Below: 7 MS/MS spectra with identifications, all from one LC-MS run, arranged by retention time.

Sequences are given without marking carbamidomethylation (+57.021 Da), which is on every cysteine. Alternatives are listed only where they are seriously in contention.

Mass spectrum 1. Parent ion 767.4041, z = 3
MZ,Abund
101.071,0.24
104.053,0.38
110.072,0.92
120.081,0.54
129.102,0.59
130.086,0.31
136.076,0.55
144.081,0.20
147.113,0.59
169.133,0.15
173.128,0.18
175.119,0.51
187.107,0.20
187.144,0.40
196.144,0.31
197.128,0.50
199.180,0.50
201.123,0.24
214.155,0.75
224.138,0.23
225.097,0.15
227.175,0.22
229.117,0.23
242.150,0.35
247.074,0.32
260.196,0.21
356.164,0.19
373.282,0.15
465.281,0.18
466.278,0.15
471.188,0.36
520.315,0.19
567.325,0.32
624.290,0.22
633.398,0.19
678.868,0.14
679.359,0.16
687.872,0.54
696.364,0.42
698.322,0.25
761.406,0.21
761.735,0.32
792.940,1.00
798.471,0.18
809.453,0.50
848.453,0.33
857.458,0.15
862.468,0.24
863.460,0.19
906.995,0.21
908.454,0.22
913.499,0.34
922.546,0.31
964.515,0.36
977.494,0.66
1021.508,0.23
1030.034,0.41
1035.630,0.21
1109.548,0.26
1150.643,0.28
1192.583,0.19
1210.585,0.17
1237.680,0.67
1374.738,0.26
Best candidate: QLMDVEPIHSDILLETYKR
Assignment confidence: 99%
Modified residues: none
Calculated monoisotopic mass: 2299.1882 Da
Share of listed intensity explained: 66%
Assignments: {"a1+": 101.071, "immonium M": 104.053, "immonium H": 110.072, "immonium Y": 136.076, "y1+": 175.119, "int IL-CO": 199.180, "int VE-CO": 201.123, "a2+": 214.155, "b2-H2O+": 224.138, "int HS": 225.097, "int IL": 227.175, "int VE": 229.117, "b2+": 242.150, "int MD": 247.074, "b3-NH3+": 356.164, "y3+": 466.278, "b4-NH3+": 471.188, "y4+": 567.325, "b11-H2O++": 624.290, "y11-H2O++": 678.868, "y11-NH3++": 679.359, "y11++": 687.872, "y5+": 696.364, "b6-H2O+": 698.322, "parent-H2O+++": 761.406, "parent-NH3+++": 761.735, "y13++": 792.940, "y6+": 809.453, "y14-H2O++": 848.453, "y14++": 857.458, "y15++": 906.995, "b8-H2O+": 908.454, "y7+": 922.546, "y16++": 964.515, "y17-NH3++": 1021.508, "y17++": 1030.034, "y8+": 1035.630, "y9+": 1150.643, "y10+": 1237.680, "y11+": 1374.738}

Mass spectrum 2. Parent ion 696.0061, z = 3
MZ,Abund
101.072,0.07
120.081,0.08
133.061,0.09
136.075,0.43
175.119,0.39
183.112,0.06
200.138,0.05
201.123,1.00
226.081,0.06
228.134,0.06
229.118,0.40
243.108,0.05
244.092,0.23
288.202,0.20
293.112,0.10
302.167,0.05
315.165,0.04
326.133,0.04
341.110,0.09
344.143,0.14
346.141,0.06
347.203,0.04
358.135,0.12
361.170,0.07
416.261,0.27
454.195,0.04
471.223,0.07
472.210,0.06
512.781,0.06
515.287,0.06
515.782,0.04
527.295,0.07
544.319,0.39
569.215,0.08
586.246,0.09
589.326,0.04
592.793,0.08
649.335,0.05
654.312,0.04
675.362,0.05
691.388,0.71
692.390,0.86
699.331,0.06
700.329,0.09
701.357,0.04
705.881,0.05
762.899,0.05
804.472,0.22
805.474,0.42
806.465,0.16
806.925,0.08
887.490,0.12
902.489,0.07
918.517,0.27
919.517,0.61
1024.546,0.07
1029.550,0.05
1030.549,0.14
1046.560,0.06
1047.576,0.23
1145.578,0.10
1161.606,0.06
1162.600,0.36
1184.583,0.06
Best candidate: [-17.0265]-QAYESNLICHGLQLEATR
Assignment confidence: 90%
Modified residues: cyclisation to pyroglutamate on the N-terminus
Calculated monoisotopic mass: 2084.9949 Da
Share of listed intensity explained: 15%
From protein: Anoctamin-6 (Ano6, Q6P9J9)
Assignments: {"immonium Q": 101.072, "immonium Y": 136.075, "y1+": 175.119, "b3+": 346.141, "y3+": 347.203, "y9++": 512.781, "y5+": 589.326, "y10++": 592.793, "y11++": 649.335, "y12++": 705.881, "y13++": 762.899, "y8+": 887.490, "y9+": 1024.546, "y10+": 1184.583}
Another precursor seems to contribute: DLDQNLFQQLR (2+, m/z 695.36): b2+ 229.118, y2+ 288.202, b3+ 344.143, y3+ 416.261, y4+ 544.319, b5+ 586.246, y5+ 691.388, b6+ 699.331, y6+ 804.472, y7+ 918.517, y9+ 1161.606

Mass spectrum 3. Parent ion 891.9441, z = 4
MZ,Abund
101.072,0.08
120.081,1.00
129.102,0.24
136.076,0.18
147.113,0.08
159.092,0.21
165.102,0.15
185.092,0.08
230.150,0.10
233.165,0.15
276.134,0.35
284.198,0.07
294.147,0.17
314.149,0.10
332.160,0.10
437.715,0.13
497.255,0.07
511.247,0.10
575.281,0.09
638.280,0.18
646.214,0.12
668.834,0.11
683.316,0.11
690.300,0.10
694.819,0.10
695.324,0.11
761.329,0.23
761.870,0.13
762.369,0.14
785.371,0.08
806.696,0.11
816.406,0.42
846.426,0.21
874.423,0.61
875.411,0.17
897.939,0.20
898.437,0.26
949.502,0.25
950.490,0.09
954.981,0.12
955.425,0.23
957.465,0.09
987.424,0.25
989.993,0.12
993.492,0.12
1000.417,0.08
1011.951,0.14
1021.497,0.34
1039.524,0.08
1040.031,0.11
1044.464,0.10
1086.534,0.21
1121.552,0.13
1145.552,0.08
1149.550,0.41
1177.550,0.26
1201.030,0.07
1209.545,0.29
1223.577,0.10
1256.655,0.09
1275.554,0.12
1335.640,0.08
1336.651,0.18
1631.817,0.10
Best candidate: FQTKDPEEQGDIVVALYPYDGIHPDDLSFKK
Assignment confidence: 90%
Modified residues: none
Calculated monoisotopic mass: 3563.7460 Da
Share of listed intensity explained: 39%
From protein: Tyrosine-protein kinase Lyn (Lyn, P25911)
Assignments: {"immonium Q": 101.072, "immonium F": 120.081, "y1-H2O+": 129.102, "immonium Y": 136.076, "y1+": 147.113, "b2+": 276.134, "int VAL": 284.198, "b11++": 638.280, "int PYDGIH": 683.316, "b12++": 694.819, "b12++ isotope": 695.324, "b14-NH3++": 785.371, "y14++": 816.406, "y15++": 897.939, "y15++ isotope": 898.437, "y8+": 949.502, "y17++": 989.993, "y18++": 1039.524, "y18++ isotope": 1040.031, "y11+": 1256.655, "b11+": 1275.554, "y14+": 1631.817}
Another precursor seems to contribute: FRCPEALFQPSFLGM[+15.9949]ESCGIHETTFNSIM[+15.9949]K (4+, m/z 892.41): y2+ 294.147, b5+ 690.300, b7+ 874.423, y8+ 957.465, b8+ 1021.497, b9+ 1149.550, y10+ 1223.577, y11+ 1336.651

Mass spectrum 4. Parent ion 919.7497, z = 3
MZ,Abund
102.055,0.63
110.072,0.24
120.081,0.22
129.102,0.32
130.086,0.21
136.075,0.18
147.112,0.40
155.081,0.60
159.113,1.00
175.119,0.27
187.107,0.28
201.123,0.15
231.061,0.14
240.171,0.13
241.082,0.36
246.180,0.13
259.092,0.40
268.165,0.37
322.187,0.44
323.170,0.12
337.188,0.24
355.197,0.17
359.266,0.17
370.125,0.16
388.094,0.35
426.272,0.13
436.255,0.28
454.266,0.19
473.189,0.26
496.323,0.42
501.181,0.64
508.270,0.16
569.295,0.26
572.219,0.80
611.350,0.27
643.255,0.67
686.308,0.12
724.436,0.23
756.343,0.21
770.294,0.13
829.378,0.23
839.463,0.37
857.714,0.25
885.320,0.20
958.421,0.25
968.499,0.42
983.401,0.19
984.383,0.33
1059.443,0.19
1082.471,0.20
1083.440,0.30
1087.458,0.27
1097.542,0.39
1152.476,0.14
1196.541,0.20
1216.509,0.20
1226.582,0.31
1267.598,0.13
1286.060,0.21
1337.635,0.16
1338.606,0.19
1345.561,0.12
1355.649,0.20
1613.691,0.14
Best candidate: SVPGLSVDMEEEEEEEEDIDHLVK
Assignment confidence: 99%
Modified residues: none
Calculated monoisotopic mass: 2756.2222 Da
Share of listed intensity explained: 50%
From protein: Synaptotagmin-like protein 4 (Sytl4, Q9R0Q1)
Assignments: {"immonium E": 102.055, "immonium H": 110.072, "y1-H2O+": 129.102, "y1-NH3+": 130.086, "y1+": 147.112, "a2+": 159.113, "b2+": 187.107, "y2+": 246.180, "int PGL": 268.165, "b4-H2O+": 323.170, "int PGLS": 355.197, "y3+": 359.266, "a5+": 426.272, "b5-H2O+": 436.255, "b5+": 454.266, "int EDID": 473.189, "y4+": 496.323, "int PGLSVD": 569.295, "y5+": 611.350, "y6+": 724.436, "y7+": 839.463, "y22+++": 857.714, "y8+": 968.499, "y17++": 1059.443, "y9+": 1097.542, "y19++": 1152.476, "y10+": 1226.582, "y22++": 1286.060, "y11-H2O+": 1337.635, "y11-NH3+": 1338.606, "y11+": 1355.649, "y13+": 1613.691}

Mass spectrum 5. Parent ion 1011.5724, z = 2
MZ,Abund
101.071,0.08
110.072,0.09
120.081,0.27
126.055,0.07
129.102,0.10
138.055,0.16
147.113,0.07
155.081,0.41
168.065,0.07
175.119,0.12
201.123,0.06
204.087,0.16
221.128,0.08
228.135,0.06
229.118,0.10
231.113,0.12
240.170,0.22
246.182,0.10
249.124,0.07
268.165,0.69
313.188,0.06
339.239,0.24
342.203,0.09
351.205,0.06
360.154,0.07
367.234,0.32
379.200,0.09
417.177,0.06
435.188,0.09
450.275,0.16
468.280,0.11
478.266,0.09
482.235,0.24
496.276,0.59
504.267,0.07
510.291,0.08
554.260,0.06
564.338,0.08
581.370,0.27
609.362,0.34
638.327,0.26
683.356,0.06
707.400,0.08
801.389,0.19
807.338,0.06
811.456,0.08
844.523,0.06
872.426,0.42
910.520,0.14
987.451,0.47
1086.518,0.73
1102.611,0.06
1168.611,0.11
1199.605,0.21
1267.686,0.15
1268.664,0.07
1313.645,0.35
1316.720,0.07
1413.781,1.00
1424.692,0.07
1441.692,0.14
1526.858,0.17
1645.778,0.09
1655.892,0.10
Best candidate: PGIVELPTLEELKVEEVK
Assignment confidence: 99%
Modified residues: none
Calculated monoisotopic mass: 2021.1296 Da
Share of listed intensity explained: 46%
From protein: NADH dehydrogenase [ubiquinone] 1 alpha subcomplex subunit 8 (Ndufa8, Q9DCJ5)
Assignments: {"y1-H2O+": 129.102, "y1+": 147.113, "b2+": 155.081, "a3+": 240.170, "y2+": 246.182, "b3+": 268.165, "a4+": 339.239, "int IVE": 342.203, "b4+": 367.234, "a5+": 468.280, "b5-H2O+": 478.266, "b5+": 496.276, "y4+": 504.267, "a6+": 581.370, "b6+": 609.362, "y12++": 707.400, "y7+": 844.523, "y9+": 1102.611, "y11+": 1316.720, "y12+": 1413.781, "y13+": 1526.858, "y14+": 1655.892}
Another precursor seems to contribute: FTEGFQNIVDAYGVGSYR (2+, m/z 1011.98): y1+ 175.119, b2+ 249.124, b4+ 435.188, y4+ 482.235, y6+ 638.327, y7+ 801.389, y8+ 872.426, y9+ 987.451, y10+ 1086.518, y11+ 1199.605, y12+ 1313.645

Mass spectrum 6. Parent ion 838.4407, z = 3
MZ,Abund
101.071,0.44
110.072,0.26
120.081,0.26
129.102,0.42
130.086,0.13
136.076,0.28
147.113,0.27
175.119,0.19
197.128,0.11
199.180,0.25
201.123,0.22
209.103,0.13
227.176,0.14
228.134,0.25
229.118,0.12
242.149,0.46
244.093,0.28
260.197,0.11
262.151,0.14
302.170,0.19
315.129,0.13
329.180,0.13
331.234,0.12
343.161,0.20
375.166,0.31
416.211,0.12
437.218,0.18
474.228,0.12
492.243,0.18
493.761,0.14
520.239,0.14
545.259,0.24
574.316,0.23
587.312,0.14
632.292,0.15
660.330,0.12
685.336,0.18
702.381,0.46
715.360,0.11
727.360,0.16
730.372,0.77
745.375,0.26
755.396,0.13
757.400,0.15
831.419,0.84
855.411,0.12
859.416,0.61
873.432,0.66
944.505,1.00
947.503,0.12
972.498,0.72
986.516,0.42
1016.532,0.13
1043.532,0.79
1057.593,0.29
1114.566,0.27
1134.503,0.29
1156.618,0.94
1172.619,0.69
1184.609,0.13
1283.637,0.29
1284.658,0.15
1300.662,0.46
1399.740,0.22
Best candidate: ASKEESLQIQVQDILEQNEALK
Assignment confidence: 99%
Modified residues: none
Calculated monoisotopic mass: 2512.3021 Da
Share of listed intensity explained: 59%
From protein: Kinectin (Ktn1, Q61595)
Assignments: {"immonium Q": 101.071, "y1-H2O+": 129.102, "y1-NH3+": 130.086, "y1+": 147.113, "int IL-CO": 199.180, "int SL": 201.123, "int IL": 227.176, "int QV": 228.134, "int DI": 229.118, "int LQ": 242.149, "int QD": 244.093, "y2+": 260.197, "int NEA": 315.129, "int SLQ": 329.180, "y3+": 331.234, "int VQD": 343.161, "b4+": 416.211, "b8++": 437.218, "b9++": 493.761, "b5+": 545.259, "y5+": 574.316, "b6+": 632.292, "y6+": 702.381, "b7-H2O+": 727.360, "b7+": 745.375, "y13-H2O++": 755.396, "y7+": 831.419, "b8-H2O+": 855.411, "b8+": 873.432, "y8+": 944.505, "b9+": 986.516, "y9+": 1057.593, "b10+": 1114.566, "y10+": 1172.619, "y11-NH3+": 1283.637, "y11+": 1300.662, "y12+": 1399.740}

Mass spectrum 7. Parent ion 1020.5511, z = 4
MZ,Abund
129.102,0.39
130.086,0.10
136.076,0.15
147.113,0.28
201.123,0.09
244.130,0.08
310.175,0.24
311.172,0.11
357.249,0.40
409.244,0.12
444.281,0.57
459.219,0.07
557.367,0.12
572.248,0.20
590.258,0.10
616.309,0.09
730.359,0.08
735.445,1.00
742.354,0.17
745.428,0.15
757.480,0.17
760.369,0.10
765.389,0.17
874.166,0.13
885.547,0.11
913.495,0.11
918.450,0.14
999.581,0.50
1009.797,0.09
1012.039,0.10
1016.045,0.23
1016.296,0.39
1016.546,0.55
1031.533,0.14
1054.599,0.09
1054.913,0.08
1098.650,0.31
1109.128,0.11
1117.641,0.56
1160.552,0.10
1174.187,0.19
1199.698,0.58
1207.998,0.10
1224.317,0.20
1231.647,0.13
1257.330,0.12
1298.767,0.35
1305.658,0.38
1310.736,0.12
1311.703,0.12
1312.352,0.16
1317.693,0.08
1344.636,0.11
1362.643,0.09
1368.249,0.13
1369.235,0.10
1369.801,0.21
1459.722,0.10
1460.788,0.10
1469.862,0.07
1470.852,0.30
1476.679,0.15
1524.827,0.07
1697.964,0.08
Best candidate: KDGSASGTTLLEALDCILPPTRPTDKPLRLPLQDVYK
Assignment confidence: 90%
Modified residues: only the fixed ones
Calculated monoisotopic mass: 4078.1773 Da
Share of listed intensity explained: 52%
From protein: Elongation factor 1-alpha 1 (Eef1a1, P10126)
Assignments: {"y1-H2O+": 129.102, "y1-NH3+": 130.086, "immonium Y": 136.076, "y1+": 147.113, "b2+": 244.130, "y2+": 310.175, "y3+": 409.244, "b5+": 459.219, "b13++": 616.309, "b15++": 730.359, "y12++": 735.445, "y19+++": 745.428, "y22+++": 874.166, "b10+": 918.450, "parent-H2O++++": 1016.045, "parent-NH3++++": 1016.296, "parent-NH3++++ isotope": 1016.546, "b11+": 1031.533, "y27+++": 1054.599, "y19-NH3++": 1109.128, "y19++": 1117.641, "y20++": 1174.187, "b34+++": 1224.317, "b35+++": 1257.330, "b25++": 1305.658, "y22++": 1310.736, "b36+++": 1311.703, "y36+++": 1317.693, "y23++": 1368.249, "b15+": 1459.722, "y12+": 1469.862, "y26++": 1524.827}
Another precursor seems to contribute: GSMGTGVGLGGFGGAGVGGITAVTVNQSLLSPLK (3+, m/z 1020.54): y3+ 357.249, y4+ 444.281, y5+ 557.367, b7+ 590.258, y7+ 757.480, b9+ 760.369, y9+ 999.581, y10+ 1098.650, y11+ 1199.698, y12+ 1298.767, b17+ 1362.643, y13+ 1369.801, y14+ 1470.852

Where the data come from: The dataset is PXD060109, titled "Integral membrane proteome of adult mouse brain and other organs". Origin (species): Mus musculus. Digestion was done with trypsin.